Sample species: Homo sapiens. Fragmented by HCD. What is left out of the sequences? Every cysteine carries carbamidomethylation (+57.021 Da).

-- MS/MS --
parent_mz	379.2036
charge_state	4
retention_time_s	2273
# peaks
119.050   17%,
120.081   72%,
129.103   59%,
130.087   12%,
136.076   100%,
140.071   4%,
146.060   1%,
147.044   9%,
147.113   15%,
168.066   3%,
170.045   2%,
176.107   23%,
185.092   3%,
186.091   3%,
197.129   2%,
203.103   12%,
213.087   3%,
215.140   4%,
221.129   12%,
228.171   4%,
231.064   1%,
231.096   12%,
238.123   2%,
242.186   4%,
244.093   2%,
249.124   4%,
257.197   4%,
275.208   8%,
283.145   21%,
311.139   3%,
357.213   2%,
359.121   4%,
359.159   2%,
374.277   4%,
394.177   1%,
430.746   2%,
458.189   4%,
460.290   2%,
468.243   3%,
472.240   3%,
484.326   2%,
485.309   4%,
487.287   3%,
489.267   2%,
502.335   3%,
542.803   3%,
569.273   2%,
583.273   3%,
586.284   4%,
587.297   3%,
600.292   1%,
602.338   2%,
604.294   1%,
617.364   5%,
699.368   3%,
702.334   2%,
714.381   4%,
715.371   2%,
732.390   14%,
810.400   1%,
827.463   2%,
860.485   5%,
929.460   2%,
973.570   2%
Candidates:
1) YFTELKDDQVKK (99%)
Calculated monoisotopic mass: 1512.7824 Da | Precursor mass error: +1.9 ppm | Share of listed intensity explained: 79% | Taxon: Homo sapiens
Peak annotations: 120.081 -> Imm-F, 129.103 -> y1-H2O, 130.087 -> y1-NH3, 136.076 -> Imm-Y, 147.113 -> y1, 203.103 -> TE-CO internal, 213.087 -> TE-H2O internal, 221.129 -> FT-CO internal, 228.171 -> VK internal, 231.096 -> TE internal, 242.186 -> LK internal, 244.093 -> DQ internal, 249.124 -> FT internal, 257.197 -> y2-H2O, 275.208 -> y2, 283.145 -> a2, 311.139 -> b2, 357.213 -> LKD internal, 359.121 -> DDQ internal, 359.159 -> KDD internal, 374.277 -> y3, 394.177 -> b3-H2O, 430.746 -> y7(2+), 458.189 -> DDQV internal, 472.240 -> LKDD internal, 484.326 -> y4-H2O, 485.309 -> y4-NH3, 487.287 -> y8(2+), 502.335 -> y4, 542.803 -> y9-H2O(2+), 602.338 -> y10(2+), 617.364 -> y5, 714.381 -> y6-H2O, 732.390 -> y6, 860.485 -> y7, 973.570 -> y8